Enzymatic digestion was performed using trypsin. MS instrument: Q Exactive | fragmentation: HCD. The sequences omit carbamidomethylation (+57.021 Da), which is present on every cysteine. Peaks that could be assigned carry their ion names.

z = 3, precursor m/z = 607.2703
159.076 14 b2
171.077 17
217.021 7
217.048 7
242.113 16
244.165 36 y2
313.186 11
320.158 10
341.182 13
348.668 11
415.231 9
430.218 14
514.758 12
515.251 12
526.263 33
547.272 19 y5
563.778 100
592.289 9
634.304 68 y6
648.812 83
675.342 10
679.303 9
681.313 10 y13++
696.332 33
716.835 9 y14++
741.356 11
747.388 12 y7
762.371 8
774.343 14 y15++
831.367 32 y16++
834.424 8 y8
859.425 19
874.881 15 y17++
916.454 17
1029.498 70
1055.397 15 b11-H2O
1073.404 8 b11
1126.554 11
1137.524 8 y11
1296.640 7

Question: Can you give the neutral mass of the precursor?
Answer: 1818.789 Da, found by subtracting 1.00728 from the m/z and multiplying the difference by 3.

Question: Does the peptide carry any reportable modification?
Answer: None.

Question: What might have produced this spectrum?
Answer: ASNDASHSDTSISSSEPK - firm, 99%

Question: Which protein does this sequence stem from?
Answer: Centrosomal protein 43 (CEP43, Q2YDD1), residues 195 to 212.